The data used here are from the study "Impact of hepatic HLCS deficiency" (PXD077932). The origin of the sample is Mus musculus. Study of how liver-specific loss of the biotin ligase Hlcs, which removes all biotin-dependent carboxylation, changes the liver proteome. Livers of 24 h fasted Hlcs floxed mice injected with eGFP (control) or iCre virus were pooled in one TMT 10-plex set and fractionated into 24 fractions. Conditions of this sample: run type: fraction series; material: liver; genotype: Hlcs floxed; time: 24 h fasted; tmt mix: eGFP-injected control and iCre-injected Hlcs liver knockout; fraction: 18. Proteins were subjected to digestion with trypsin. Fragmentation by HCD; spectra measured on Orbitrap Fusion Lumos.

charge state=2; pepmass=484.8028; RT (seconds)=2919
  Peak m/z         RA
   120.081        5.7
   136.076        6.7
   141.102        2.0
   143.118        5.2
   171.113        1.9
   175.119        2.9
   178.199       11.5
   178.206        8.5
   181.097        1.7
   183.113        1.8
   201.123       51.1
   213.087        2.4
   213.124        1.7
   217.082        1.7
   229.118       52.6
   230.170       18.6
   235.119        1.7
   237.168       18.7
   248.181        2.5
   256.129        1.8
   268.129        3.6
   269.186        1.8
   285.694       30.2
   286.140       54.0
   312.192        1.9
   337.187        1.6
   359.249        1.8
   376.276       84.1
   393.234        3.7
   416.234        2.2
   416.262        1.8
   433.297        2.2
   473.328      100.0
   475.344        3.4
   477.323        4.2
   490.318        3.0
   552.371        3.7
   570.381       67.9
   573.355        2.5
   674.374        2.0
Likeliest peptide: DLGLPPK[TMT6plex] (0.95)
Chemical formula: C42[13C]4H78N9[15N]O12 | Precursor error: +0.5 ppm | Cleavages seen: 5 of 6 | Source protein: Large ribosomal subunit protein uL3m (Mrpl3, Q99N95) | Taxon: Mus musculus | Precursor neutral mass: 967.591 Da
Marked peaks:
m/z 143.118: internal LG-28
m/z 171.113: internal LG
m/z 201.123: a2
m/z 229.118: b2
m/z 230.170: cleaved tag
m/z 268.129: b3-18
m/z 286.140: b3
m/z 359.249: y1-17
m/z 376.276: y1
m/z 473.328: y2
m/z 552.371: y3-18
m/z 570.381: y3